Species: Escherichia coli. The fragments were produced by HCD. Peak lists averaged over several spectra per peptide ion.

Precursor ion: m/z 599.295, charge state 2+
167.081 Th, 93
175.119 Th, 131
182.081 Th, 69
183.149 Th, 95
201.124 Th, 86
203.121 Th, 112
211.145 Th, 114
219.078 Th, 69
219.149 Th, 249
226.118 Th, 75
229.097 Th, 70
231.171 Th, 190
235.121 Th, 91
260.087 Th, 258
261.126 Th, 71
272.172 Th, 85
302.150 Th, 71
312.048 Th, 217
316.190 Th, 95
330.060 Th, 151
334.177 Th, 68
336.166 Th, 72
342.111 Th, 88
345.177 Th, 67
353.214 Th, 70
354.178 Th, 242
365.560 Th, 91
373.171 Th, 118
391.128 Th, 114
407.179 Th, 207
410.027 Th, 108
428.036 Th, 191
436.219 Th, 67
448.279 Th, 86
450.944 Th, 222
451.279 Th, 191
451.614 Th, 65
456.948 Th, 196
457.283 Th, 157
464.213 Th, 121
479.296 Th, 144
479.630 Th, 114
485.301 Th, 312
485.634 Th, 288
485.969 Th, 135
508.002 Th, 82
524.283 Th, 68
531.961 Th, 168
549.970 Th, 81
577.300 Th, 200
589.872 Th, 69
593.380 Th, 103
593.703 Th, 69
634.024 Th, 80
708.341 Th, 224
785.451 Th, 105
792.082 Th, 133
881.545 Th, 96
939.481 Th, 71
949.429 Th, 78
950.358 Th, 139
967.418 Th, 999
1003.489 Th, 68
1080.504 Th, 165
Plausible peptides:
1. DKGYLMSGDLV: very high
Modifications: none | Intensity explained: 29% | Bond coverage: 5 of 10 | From protein: Pyruvate kinase II (pykA, P21599) | Residues the ladder does not order: D1-Y4, S7-D9
Ions assigned:
967.418: b9
260.087: internal SGD
708.341: b6
577.300: b5
231.171: y2
1080.504: b10
464.213: b4
373.171: internal SGDL
391.128: internal MSGD
226.118: b2-H2O
334.177: internal GYL
436.219: a4